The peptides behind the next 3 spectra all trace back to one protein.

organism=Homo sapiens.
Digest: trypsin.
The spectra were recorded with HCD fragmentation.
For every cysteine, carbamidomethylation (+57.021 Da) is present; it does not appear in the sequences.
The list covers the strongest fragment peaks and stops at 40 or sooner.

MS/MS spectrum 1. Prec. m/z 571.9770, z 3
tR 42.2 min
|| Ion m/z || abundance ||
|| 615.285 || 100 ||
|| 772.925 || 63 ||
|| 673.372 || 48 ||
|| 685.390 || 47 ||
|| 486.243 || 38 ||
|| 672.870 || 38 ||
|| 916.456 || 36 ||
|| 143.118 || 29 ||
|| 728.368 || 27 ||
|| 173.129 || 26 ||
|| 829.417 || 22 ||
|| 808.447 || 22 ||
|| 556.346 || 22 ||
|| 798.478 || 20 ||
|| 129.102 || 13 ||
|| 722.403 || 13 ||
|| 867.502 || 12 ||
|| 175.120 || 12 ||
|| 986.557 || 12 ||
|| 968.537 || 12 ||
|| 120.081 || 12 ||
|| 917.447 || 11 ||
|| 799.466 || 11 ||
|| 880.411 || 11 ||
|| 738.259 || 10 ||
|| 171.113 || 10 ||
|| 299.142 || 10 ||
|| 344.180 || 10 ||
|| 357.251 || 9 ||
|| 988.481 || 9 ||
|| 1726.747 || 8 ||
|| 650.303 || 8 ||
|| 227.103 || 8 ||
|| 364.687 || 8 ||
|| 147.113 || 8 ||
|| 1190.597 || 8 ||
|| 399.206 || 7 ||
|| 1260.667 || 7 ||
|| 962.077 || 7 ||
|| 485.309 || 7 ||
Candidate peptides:
#1 KGSLVAELSTIESSHR, confident
Fragment assignments: internal VA-28 143.118 | internal VA 171.113 | y1 175.120 | y5-18^2 299.142 | internal TIE 344.180 | y6^2 364.687 | y3 399.206 | b5 485.309 | y4 486.243 | b6 556.346 | y5 615.285 | b7 685.390 | y6 728.368 | b8 798.478 | y7 829.417 | b9-18 867.502 | y8 916.456 | b10-18 968.537 | b10 986.557

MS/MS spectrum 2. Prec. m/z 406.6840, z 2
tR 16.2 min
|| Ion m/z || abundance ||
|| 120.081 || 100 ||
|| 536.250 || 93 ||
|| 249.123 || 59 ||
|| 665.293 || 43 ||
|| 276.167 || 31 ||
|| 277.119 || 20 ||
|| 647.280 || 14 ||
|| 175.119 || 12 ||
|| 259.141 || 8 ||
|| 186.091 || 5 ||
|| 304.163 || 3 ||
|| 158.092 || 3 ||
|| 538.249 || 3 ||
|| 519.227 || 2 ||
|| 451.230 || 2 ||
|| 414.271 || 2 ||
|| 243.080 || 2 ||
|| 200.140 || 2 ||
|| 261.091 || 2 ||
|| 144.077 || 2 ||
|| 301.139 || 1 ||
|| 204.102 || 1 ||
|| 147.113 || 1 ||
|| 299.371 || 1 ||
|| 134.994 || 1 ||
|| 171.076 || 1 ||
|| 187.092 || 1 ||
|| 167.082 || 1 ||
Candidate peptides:
#1 FEMETR, fairly confident
Fragment assignments: imm(F) 120.081 | y1-17 158.092 | y1 175.119 | internal EM-18 243.080 | a2 249.123 | y2-17 259.141 | internal EM 261.091 | y2 276.167 | b2 277.119 | y4-17 519.227 | y4 536.250 | y5-18 647.280 | y5 665.293

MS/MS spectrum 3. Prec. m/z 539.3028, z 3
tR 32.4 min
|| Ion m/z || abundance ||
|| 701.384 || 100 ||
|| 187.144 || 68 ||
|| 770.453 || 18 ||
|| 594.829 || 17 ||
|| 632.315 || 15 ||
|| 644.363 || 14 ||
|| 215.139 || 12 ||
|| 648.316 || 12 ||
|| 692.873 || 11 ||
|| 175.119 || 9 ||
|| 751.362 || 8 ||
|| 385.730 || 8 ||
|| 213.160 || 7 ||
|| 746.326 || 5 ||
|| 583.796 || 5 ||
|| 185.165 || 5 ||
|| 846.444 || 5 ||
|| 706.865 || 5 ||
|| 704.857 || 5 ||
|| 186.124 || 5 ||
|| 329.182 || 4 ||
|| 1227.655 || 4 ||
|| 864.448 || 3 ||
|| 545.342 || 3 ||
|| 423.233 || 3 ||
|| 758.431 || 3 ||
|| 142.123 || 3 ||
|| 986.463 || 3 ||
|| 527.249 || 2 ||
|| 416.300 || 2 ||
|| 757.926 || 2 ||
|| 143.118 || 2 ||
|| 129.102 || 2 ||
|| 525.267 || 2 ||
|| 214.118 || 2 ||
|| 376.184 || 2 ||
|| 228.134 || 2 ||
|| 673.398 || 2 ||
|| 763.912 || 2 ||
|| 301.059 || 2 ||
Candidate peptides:
#1 TINVFRDPQEIKR, confident
Fragment assignments: y1 175.119 | internal NV-28 186.124 | a2 187.144 | internal NV 214.118 | b2 215.139 | internal IN 228.134 | b3 329.182 | y6^2 385.730 | y3 416.300 | y4 545.342 | y9^2 594.829 | y10^2 644.363 | y5 673.398 | y11-17^2 692.873 | y11^2 701.384 | y12^2 757.926 | y12^2 isotope 758.431 | y6 770.453 | b7 846.444

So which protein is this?
Dynein axonemal intermediate chain 2 (DNAI2, Q9GZS0).

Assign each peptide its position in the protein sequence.
FEMETR (67-72), TINVFRDPQEIKR (151-163), KGSLVAELSTIESSHR (248-263).

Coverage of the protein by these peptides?
35 of the 605 residues, or 6%.